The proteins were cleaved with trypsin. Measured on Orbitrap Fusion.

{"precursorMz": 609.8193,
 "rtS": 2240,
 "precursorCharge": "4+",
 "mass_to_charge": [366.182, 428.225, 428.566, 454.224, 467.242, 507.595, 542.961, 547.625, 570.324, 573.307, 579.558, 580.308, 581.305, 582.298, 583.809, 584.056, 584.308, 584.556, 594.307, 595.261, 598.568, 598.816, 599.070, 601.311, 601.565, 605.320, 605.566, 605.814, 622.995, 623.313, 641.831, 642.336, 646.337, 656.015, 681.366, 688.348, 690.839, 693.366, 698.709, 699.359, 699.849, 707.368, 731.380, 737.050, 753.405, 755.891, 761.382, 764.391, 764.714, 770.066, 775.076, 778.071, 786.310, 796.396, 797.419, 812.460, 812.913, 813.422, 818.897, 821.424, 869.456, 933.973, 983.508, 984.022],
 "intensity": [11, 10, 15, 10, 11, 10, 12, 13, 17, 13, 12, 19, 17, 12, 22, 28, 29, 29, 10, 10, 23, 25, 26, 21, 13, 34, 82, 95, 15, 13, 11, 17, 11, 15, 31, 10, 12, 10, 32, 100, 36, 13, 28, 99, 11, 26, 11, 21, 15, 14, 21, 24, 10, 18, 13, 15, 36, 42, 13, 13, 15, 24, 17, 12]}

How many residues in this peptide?
It contains 20 residues.

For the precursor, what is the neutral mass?
With 1.00728 as the proton mass, (m/z − 1.00728) × 4 = 2435.248 Da.

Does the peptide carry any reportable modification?
None.

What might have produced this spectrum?
NIDKVEINIDHVIHDWGYKK
ID confidence: high

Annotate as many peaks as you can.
[(681.366, "y(5)"), (796.396, "y(6)"), (573.307, "y(9)^2+"), (641.831, "y(10)^2+"), (428.225, "y(10)^3+"), (755.891, "y(12)^2+"), (812.913, "y(13)^2+"), (869.456, "y(14)^2+"), (933.973, "y(15)^2+"), (622.995, "y(15)^3+"), (983.508, "y(16)^2+"), (656.015, "y(16)^3+"), (698.709, "y(17)^3+"), (737.050, "y(18)^3+"), (570.324, "b(5)"), (699.359, "b(6)"), (812.460, "b(7)"), (646.337, "b(11)^2+"), (547.625, "b(14)^3+"), (690.839, "y(11)-NH3^2+"), (454.224, "b(4)-NH3"), (605.320, "p-H2O^4+"), (605.566, "p-NH3^4+"), (605.814, "p-NH3^4+ isotope"), (642.336, "y(10)^2+ isotope"), (813.422, "y(13)^2+ isotope")]